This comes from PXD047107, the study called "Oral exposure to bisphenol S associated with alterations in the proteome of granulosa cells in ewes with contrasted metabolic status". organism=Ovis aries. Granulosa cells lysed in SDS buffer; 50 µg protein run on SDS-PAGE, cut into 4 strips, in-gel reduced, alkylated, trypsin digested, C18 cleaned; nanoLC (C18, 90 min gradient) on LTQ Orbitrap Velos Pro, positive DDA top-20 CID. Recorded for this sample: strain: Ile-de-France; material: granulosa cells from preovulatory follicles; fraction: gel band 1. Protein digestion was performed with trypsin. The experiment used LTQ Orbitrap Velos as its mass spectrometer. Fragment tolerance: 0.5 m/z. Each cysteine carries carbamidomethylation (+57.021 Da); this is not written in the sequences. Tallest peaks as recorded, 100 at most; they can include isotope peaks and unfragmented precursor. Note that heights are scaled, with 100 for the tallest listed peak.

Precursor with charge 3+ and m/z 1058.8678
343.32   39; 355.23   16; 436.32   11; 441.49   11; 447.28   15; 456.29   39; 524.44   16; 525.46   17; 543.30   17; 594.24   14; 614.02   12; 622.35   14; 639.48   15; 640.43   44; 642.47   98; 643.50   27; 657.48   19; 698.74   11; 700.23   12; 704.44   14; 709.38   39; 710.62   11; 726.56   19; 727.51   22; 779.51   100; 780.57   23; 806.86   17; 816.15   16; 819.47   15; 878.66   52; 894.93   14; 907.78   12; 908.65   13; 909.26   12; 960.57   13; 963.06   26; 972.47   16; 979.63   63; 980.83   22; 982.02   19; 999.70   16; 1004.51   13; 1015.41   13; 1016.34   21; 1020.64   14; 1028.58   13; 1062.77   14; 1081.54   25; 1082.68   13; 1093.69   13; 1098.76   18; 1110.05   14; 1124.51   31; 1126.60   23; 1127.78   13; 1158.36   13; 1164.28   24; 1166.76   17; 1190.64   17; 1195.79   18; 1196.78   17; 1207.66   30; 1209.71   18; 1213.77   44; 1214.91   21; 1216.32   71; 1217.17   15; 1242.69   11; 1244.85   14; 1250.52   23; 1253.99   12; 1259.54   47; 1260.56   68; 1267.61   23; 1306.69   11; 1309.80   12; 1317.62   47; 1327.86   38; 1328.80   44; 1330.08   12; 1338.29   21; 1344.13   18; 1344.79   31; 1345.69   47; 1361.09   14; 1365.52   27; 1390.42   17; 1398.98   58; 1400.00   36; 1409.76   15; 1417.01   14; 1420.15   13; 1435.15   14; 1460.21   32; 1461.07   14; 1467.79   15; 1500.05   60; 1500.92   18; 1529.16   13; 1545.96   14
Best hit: QKTALDSPSGIDFSDITANSFTVHWIAPR 99%
Modified residues: none; Elemental formula: C142H216N38O45; Observed mass: 3173.582 Da
Fragment matches: 343.32 is y3, 456.29 is y4, 524.44 is b5-18, 525.46 is b5-17, 639.48 is b6-18, 640.43 is b6-17, 642.47 is y5, 643.50 is y5 isotope, 657.48 is b6, 700.23 is y12^2+, 727.51 is b7-17, 779.51 is y6, 780.57 is y6 isotope, 878.66 is y7, 979.63 is y8, 1016.34 is b20-18^2+ or y28^3+, 1098.76 is b11 or b21^2+, 1124.51 is y20^2+, 1126.60 is y9, 1127.78 is y9 isotope, 1195.79 is y10-18 or b12-18, 1213.77 is y10, 1214.91 is y10 isotope, 1216.32 is y22^2+, 1259.54 is y23^2+, 1309.80 is y11-18, 1317.62 is y24^2+, 1327.86 is y11, 1398.98 is y12, 1400.00 is y12 isotope, 1417.01 is b26^2+, 1460.21 is y27^2+, 1500.05 is y13